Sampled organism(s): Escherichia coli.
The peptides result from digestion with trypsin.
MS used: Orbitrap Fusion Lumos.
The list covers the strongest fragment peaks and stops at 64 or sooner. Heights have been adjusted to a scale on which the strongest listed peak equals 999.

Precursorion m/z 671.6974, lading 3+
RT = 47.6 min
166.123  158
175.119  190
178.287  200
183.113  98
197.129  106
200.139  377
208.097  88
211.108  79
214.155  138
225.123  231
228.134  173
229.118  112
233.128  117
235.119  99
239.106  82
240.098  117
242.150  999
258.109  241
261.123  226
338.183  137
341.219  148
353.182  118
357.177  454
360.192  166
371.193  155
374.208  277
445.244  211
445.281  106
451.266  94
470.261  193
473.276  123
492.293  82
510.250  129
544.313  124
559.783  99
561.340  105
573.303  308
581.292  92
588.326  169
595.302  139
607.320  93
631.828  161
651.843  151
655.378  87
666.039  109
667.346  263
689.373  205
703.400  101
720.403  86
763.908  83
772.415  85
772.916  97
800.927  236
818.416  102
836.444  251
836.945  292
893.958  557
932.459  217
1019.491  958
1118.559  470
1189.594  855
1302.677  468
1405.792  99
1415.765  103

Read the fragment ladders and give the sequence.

Precursor m/z = 671.6974, charge = 3+, neutral mass = 2012.070 Da.

Take water plus a proton (19.018) as the start and read the y series from the C-terminus:
y1 175.119: +156.101 = R
y2 338.183: +163.064 = Y
y3 451.266: +113.083 = L/I
y4 588.326: +137.060 = H
y5 689.373: +101.047 = T
y6 818.416: +129.043 = E
y7 932.459: +114.043 = N
y8 1019.491: +87.032 = S
y9 1118.559: +99.068 = V
y10 1189.594: +71.035 = A
y11 1302.677: +113.083 = L/I
y12 1415.765: +113.088 = L/I
MH+ - last y ion: 597.31 = a gap, left open

Reading from the N-terminal end, the b series starts at a proton (1.007):
b2 242.150: +241.143 = a gap that fits L/I + Q (order open)
b3 341.219: +99.069 = V
b4 470.261: +129.042 = E

The complement of y 1415.765 lies 128.06 from b 470.261: Q

These singly charged ions give only part of the sequence: [241.143 Da]VEQLLAVSNETHLYR. L = Leu or Ile.

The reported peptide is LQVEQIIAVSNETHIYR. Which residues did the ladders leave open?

LQ weighs 241.143, for the gap of 241.143.
Calculated mass 2012.069 Da; observed 2012.070 Da.

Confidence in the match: near certain
Peak annotations:
175.119	y1
200.139	internal QV-CO
211.108	internal VE-H2O
214.155	a2
225.123	b2-NH3
228.134	internal QV
229.118	internal VE
240.098	internal EQ-H2O
242.150	b2
258.109	internal EQ
338.183	y2
341.219	b3
353.182	internal EQI-H2O
357.177	internal QVE
371.193	internal EQI
451.266	y3
470.261	b4
510.250	y8^2
559.783	y9^2
581.292	b5-NH3
588.326	y4
595.302	y10^2
651.843	y11^2
689.373	y5
763.908	y13-NH3^2
772.415	y13^2
772.916	y13^2+i
818.416	y6
932.459	y7
1019.491	y8
1118.559	y9
1189.594	y10
1302.677	y11
1415.765	y12